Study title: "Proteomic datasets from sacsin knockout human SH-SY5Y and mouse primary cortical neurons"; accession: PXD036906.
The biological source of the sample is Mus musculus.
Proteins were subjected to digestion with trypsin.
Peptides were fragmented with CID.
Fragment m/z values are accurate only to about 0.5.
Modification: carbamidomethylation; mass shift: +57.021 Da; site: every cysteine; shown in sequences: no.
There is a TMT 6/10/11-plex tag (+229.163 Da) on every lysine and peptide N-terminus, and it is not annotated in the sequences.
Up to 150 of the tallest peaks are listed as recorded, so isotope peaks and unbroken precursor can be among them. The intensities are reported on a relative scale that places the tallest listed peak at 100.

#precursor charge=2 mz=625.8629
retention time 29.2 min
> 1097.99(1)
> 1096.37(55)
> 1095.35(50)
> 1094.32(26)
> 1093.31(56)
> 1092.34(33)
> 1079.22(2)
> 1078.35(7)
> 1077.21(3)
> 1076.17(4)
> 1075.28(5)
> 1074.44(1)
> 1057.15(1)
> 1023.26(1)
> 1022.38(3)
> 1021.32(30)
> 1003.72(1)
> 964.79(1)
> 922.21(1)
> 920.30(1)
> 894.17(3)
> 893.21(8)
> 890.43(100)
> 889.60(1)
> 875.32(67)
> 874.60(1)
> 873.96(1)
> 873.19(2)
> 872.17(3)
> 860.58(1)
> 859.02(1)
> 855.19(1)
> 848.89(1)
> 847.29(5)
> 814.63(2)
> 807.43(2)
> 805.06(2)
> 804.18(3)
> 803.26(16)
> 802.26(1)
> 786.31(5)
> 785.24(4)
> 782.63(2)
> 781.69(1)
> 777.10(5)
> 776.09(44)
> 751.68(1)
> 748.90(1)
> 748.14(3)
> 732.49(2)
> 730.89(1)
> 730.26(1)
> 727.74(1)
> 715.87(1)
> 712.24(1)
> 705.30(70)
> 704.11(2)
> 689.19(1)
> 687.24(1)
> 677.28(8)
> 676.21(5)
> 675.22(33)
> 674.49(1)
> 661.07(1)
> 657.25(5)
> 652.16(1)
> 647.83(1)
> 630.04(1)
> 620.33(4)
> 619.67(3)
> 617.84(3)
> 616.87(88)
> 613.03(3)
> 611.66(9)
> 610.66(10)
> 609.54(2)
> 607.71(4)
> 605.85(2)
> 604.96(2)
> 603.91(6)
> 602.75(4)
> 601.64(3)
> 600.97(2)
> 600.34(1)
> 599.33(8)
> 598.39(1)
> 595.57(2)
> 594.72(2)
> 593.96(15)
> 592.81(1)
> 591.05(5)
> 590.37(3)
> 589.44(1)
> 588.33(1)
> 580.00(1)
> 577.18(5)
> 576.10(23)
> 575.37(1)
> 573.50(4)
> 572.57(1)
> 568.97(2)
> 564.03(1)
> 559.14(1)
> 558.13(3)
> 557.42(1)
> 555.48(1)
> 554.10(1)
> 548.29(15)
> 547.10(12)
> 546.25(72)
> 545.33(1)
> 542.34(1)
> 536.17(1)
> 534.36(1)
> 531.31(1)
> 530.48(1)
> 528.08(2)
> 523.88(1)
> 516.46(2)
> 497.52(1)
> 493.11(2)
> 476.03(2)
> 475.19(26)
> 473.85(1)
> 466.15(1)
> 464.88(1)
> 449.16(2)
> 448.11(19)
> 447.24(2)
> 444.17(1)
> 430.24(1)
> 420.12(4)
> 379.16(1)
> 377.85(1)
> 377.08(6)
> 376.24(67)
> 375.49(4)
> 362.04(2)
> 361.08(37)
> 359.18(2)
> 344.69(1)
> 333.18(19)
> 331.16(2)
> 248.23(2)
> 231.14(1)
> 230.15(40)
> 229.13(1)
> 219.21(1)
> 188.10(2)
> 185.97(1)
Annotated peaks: 376.24 [y1 +K], 475.19 [y2 +V], 546.25 [y3 +A], 675.22 [y4 +E], 803.26 [y5 +Q], 890.43 [y6 +S], 361.08 [b1 +M], 448.11 [b2 +S], 576.10 [b3 +Q], 705.30 [b4 +E], 776.09 [b5 +A], 875.32 [b6 +V], 657.25 [y4-18], 786.31 [y5-17], 558.13 [b3-18], 333.18 [a1], 420.12 [a2], 548.29 [a3], 677.28 [a4], 847.29 [a6], 616.87 [p-18^2+], 362.04 [b1 isotope], 377.08 [y1 isotope], 449.16 [b2 isotope], 476.03 [y2 isotope], 547.10 [y3 isotope], 577.18 [b3 isotope], 676.21 [y4 isotope], 777.10 [b5 isotope], 804.18 [y5 isotope]
Putative peptide: MSQEAVK (high)
Mass error: +0.5 ppm; Share of listed intensity explained: 59%; Bonds covered: 6 of 6; Protein: Coiled-coil domain-containing protein 91 (Ccdc91, Q9D8L5); Precursor neutral mass: 1249.711 Da